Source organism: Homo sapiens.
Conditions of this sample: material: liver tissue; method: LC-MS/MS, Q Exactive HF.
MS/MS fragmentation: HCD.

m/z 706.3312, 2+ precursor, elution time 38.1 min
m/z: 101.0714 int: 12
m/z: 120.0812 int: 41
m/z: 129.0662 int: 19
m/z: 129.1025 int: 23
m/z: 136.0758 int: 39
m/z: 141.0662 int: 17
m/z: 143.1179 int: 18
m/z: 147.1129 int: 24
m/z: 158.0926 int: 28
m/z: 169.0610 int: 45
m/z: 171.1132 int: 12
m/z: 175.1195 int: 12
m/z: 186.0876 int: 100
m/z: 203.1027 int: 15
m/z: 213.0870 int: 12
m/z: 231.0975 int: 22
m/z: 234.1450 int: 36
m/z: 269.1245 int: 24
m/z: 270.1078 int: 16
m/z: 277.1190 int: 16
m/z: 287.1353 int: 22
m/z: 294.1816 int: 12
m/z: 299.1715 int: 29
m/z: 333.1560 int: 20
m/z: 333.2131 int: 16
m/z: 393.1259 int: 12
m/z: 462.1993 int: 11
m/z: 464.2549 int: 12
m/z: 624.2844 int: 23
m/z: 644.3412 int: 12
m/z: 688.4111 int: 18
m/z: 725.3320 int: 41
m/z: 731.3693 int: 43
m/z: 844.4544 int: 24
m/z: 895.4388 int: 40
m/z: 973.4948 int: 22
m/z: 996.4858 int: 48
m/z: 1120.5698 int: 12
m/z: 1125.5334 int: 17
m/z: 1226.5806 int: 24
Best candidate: GQTETGLTC[+57.0215]MVSK
Estimated probability: 0.99
Competing matches: n/a
Modified residues: carbamidomethylation on C9
Formula: C56H98N16O22S2
Calculated monoisotopic mass: 1410.6483 Da
Matched intensity: 65%
Order taken from the database: G1-Q2, G6-L7
Ions assigned:
  186.0876 b2
  996.4858 y9
  169.0610 b2-NH3
  725.3320 y6
  895.4388 y8
  234.1450 y2
  158.0926 a2
  269.1245 b3-H2O
  1226.5806 y11
  147.1129 y1
  129.1025 y1-H2O
  624.2844 y5
  231.0975 TE internal
  287.1353 b3
  143.1179 GL-CO internal
  1125.5334 y10
  333.2131 y3
  270.1078 b3-NH3
  203.1027 TE-CO internal
  213.0870 TE-H2O internal
  171.1132 GL internal
  464.2549 y4
  393.1259 TC[+57.0215]M internal
  101.0714 Imm-Q